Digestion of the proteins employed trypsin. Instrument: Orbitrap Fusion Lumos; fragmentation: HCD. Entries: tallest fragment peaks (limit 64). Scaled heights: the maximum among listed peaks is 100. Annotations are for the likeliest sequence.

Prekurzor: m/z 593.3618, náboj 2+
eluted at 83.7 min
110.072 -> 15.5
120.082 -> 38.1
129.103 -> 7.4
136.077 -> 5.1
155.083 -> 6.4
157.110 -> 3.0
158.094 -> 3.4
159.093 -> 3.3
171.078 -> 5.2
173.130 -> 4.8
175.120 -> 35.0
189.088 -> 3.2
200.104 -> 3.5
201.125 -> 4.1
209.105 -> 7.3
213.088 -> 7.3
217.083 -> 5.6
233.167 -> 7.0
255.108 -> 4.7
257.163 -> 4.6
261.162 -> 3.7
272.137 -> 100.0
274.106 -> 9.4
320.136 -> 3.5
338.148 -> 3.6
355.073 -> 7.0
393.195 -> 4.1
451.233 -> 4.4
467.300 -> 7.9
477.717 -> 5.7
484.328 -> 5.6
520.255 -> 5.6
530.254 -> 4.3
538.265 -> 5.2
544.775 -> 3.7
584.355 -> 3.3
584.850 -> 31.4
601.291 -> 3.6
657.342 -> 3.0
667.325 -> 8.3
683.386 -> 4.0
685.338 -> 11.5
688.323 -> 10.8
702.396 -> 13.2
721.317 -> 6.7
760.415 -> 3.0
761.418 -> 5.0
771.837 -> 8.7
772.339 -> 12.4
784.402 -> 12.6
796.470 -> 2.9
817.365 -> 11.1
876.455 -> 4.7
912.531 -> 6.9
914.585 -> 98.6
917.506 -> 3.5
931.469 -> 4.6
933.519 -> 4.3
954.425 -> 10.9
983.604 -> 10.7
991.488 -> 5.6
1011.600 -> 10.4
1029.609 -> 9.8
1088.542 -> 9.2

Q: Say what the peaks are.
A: imm(F) 120.082, y1-18 157.110, y1-17 158.094, y1 175.120, int. FL-28 233.167, b2-17 255.108, y2-17 257.163, int. FL 261.162, b2 272.137, y4-17 467.300, y4 484.328, p-18^2+ 584.355, p-17^2+ 584.850, b6 702.396, b8 912.531, y8 914.585, a9 983.604, b9 1011.600, y9 1029.609

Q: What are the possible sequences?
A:
1. RN[+0.9840]GFLLPLVR: 98%

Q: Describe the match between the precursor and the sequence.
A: The error is +5.1 ppm, given a calculated m/z of 593.3588.

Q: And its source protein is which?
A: Eosinophil peroxidase (EPX, P11678), residues 191 to 200.

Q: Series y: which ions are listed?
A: y1, y4, y8 and y9.